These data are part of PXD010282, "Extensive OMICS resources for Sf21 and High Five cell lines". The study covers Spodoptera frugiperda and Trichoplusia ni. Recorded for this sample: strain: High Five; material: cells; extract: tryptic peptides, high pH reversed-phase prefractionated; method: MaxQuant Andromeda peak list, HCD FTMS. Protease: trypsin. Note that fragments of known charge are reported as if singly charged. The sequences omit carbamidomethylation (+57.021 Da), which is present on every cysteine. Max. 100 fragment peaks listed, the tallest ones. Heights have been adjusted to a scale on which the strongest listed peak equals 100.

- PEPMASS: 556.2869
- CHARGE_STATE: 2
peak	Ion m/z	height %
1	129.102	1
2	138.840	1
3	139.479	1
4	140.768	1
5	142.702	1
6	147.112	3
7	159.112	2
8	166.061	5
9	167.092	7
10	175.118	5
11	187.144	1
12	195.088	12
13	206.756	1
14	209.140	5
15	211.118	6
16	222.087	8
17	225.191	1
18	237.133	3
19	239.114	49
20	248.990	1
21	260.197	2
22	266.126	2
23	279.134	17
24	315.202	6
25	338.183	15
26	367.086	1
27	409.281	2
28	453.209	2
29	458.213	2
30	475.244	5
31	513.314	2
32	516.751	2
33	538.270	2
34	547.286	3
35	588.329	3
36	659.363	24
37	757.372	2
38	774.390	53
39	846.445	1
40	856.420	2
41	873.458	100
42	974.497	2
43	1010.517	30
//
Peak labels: y1 +R = 175.118; y3 +HY = 475.244; y4 +L = 588.329; y5 +A = 659.363; y7 +VD = 873.458; y8 +H = 1010.517; b2 +TH = 239.114; b3 +V = 338.183; b4 +D = 453.209; b7 +ALH = 774.390; y3-NH3 = 458.213; a2 = 211.118; precursor-H2O(2+) = 547.286; int HV-CO = 209.140; int HV = 237.133
Peptide call: THVDALHYR
Assignment confidence: confident
Mods: none
Share of listed intensity explained: 77%
Bond coverage: 8 of 8